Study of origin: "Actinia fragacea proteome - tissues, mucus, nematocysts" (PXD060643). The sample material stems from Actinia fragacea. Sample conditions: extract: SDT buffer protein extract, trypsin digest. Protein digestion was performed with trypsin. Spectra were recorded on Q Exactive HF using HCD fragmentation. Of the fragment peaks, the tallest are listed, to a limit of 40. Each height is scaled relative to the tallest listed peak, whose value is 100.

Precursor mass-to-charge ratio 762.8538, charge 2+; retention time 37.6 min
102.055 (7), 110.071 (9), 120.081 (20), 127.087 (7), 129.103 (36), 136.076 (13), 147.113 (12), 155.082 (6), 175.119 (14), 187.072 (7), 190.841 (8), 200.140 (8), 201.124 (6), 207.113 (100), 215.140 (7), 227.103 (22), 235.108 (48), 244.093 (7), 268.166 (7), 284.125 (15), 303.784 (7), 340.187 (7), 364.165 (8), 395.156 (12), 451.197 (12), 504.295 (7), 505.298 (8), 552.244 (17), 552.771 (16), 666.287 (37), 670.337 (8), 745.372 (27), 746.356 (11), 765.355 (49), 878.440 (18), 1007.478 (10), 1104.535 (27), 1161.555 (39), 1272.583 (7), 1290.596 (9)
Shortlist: {"SFEGPEIVNTSGC[Carbamidomethyl]K": "99%"}
PTMs: carbamidomethylation on C13 | Monoisotopic mass: 1523.6926 Da | Precursor mass error: +0.3 ppm | Share of listed intensity explained: 72% | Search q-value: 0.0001 | Protein: Nucleosome assembly protein 1-like 1 (LOC116308635, A0A6P8J4J7) | Residues: 269-282 | Precursor neutral mass: 1523.693 Da | Cleavage: one end was not made by the enzyme | Order not shown by the fragments: S1-F2, E3-G4, G12-C13
Annotated peaks:
102.055 imm E
120.081 imm F
127.087 int. GP-CO
129.103 y1-H2O
147.113 y1
155.082 int. GP
187.072 int. EG
207.113 a2
227.103 int. PE
235.108 b2
284.125 int. EGP
340.187 int. PEI
364.165 y3
451.197 y4
552.244 y5
552.771 y10 2+
666.287 y6
765.355 y7
878.440 y8
1007.478 y9
1104.535 y10
1272.583 y12-H2O
1290.596 y12